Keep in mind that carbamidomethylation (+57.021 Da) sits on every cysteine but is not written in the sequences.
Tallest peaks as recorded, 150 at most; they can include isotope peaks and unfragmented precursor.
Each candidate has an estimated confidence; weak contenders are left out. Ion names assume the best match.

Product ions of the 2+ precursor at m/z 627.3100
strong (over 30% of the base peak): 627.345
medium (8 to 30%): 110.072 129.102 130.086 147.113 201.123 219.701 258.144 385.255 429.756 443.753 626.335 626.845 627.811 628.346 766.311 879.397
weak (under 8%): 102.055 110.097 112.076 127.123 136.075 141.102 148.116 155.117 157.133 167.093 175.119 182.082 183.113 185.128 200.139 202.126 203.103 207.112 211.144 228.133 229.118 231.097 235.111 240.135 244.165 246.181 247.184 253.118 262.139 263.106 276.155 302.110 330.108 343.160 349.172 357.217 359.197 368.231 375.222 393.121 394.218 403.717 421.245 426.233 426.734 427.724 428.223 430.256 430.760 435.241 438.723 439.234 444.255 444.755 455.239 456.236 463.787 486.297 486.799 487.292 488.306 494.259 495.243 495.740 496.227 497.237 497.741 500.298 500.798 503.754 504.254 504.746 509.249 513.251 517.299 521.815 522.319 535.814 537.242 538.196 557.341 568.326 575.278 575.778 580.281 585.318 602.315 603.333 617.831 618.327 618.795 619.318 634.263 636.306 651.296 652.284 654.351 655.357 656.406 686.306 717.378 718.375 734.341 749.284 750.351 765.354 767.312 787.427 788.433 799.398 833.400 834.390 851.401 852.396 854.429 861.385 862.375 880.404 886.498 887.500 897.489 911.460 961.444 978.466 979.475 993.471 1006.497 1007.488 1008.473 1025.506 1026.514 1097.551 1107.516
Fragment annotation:
147.113  y1 +K
276.155  y2 +E
375.222  y3 +V
488.306  y4 +I
603.333  y5 +D
717.378  y6 +N
359.197  y6^2+
854.429  y7 +H
427.724  y7^2+
911.460  y8 +G
456.236  y8^2+
1025.506  y9 +N
513.251  y9^2+
229.118  b2 +DI
343.160  b3 +N
537.242  b5 +GH
651.296  b6 +N
766.311  b7 +D
879.397  b8 +I
978.466  b9 +V
1107.516  b10 +E
129.102  y1-18
130.086  y1-17
258.144  y2-18
357.217  y3-18
585.318  y5-18
1007.488  y9-18
1008.473  y9-17
504.746  y9-17^2+
634.263  b6-17
749.284  b7-17
861.385  b8-18
862.375  b8-17
961.444  b9-17
201.123  a2
509.249  a5
851.401  a8
618.795  parent-17^2+
200.139  internal IN-28
228.133  internal IN
102.055  Imm-E
110.072  Imm-H
148.116  y1 iso1
202.126  a2 iso1
428.223  y7^2+ iso1
718.375  y6 iso1
767.312  b7 iso1
880.404  b8 iso1
979.475  b9 iso1
1026.514  y9 iso1
Leading candidate: DINGHNDIVEK, 99%
Modified residues: none
Molecular formula: C52H84N16O20
Monoisotopic mass: 1252.6048 Da
From protein: Muscle-specific protein 300 kDa (Msp300, M9MRD1)
Protein positions: 5948-5958
Organism: Drosophila melanogaster

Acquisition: Sample species: Drosophila melanogaster. Conditions of this sample: material: flight muscle. The protease used was trypsin. Acquisition details: instrument Q Exactive HF, fragmentation HCD.